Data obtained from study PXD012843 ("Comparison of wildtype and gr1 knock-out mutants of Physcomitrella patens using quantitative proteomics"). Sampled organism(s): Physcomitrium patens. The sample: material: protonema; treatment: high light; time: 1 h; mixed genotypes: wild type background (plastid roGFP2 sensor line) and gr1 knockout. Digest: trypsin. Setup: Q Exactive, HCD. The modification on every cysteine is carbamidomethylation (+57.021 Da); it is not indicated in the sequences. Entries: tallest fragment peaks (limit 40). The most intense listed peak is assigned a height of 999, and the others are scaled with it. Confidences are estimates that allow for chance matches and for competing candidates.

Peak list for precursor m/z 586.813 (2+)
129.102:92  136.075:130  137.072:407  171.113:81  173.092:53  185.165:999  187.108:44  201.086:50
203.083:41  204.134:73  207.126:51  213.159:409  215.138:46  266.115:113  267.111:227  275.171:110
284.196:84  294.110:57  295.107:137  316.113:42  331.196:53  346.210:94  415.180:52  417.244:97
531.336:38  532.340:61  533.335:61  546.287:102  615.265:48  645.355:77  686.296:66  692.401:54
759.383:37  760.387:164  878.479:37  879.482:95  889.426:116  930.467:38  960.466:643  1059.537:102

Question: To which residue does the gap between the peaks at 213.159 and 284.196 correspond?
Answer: With a residue mass of 71.037, alanine (A) matches the gap of 71.037.

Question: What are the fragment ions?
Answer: {"y1-H2O": 129.102, "VA internal": 171.113, "AE-CO internal": 173.092, "a2": 185.165, "y2-NH3": 187.108, "AE internal": 201.086, "y2": 204.134, "b2": 213.159, "y3": 275.171, "b3": 284.196, "AED internal": 316.113, "y4": 346.210, "VAED internal": 415.180, "y5": 417.244, "y6": 546.287, "y7": 645.355, "y8": 760.387, "y9": 889.426, "y10": 960.466, "y11": 1059.537}

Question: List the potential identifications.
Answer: IVAEDVEAAAGK (0.99)

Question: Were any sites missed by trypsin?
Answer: It has none.